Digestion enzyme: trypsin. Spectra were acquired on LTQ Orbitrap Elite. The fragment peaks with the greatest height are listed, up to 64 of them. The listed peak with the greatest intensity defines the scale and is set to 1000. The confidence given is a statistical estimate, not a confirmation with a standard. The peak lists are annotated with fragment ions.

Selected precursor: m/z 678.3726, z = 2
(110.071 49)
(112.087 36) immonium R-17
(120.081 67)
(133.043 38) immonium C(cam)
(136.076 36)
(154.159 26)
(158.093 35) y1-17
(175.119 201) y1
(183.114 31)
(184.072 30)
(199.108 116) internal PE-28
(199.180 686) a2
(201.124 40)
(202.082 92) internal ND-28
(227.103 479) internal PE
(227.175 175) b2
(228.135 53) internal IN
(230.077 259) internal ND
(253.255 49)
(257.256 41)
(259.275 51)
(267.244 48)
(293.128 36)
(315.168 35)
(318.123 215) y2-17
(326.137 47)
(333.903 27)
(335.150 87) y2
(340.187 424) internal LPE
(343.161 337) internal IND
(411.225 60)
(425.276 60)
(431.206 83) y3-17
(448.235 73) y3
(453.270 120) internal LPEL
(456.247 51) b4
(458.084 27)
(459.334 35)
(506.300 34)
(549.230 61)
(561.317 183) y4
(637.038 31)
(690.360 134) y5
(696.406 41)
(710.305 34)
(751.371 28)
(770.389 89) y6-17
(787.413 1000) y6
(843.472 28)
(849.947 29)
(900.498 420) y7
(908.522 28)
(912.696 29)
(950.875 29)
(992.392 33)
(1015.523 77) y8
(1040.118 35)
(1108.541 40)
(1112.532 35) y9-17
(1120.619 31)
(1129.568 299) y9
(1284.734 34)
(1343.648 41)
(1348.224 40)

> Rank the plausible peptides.
LINDLPELLC[Carbamidomethyl]R
Est. probability: 0.99

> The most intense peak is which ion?
The peak at m/z 787.413 comes from y6, that is, the last 6 residues (PELLCR), charge 1+.

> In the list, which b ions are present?
b2 and b4.

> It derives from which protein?
Programmed cell death 6-interacting protein (MGAL_10B068196, A0A8B6D9E3), residues 439 to 449.